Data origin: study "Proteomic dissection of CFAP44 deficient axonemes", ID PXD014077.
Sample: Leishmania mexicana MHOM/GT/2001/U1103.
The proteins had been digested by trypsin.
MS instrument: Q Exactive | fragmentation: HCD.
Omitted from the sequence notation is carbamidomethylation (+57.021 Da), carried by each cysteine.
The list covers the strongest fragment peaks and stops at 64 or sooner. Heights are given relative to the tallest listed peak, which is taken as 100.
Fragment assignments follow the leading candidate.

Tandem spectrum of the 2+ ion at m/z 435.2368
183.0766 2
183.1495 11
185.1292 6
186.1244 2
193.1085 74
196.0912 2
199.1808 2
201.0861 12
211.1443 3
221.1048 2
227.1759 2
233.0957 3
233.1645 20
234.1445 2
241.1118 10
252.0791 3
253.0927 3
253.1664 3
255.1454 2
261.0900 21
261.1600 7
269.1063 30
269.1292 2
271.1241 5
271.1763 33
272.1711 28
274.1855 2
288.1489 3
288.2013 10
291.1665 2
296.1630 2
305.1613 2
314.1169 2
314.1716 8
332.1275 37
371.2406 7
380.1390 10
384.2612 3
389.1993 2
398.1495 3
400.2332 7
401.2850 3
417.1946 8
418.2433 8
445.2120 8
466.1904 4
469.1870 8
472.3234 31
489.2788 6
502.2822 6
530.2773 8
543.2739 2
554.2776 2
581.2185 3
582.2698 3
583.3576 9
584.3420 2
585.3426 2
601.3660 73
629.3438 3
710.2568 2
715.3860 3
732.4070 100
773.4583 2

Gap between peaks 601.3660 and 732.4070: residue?
Gap 131.0410: methionine (M), residue mass 131.0405.

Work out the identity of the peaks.
288.2013 (y2 +LR) | 401.2850 (y3 +I) | 472.3234 (y4 +A) | 601.3660 (y5 +E) | 732.4070 (y6 +M) | 269.1063 (b2 +HM) | 398.1495 (b3 +E) | 469.1870 (b4 +A) | 582.2698 (b5 +I) | 271.1763 (y2-NH3) | 384.2612 (y3-NH3) | 583.3576 (y5-H2O) | 584.3420 (y5-NH3) | 715.3860 (y6-NH3) | 380.1390 (b3-H2O) | 241.1118 (a2) | 554.2776 (a5) | 183.0766 (int EA-H2O) | 185.1292 (int AI) | 199.1808 (int IL-CO) | 201.0861 (int EA) | 227.1759 (int IL) | 233.0957 (int ME-CO) | 261.0900 (int ME) | 314.1169 (int MEA-H2O) | 314.1716 (int EAI) | 332.1275 (int MEA) | 445.2120 (int MEAI)

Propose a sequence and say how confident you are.
HMEAILR
ID confidence: almost certain, 99%
Other candidates: none

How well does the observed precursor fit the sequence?
Expected m/z 435.2367; deviation +0.2 ppm.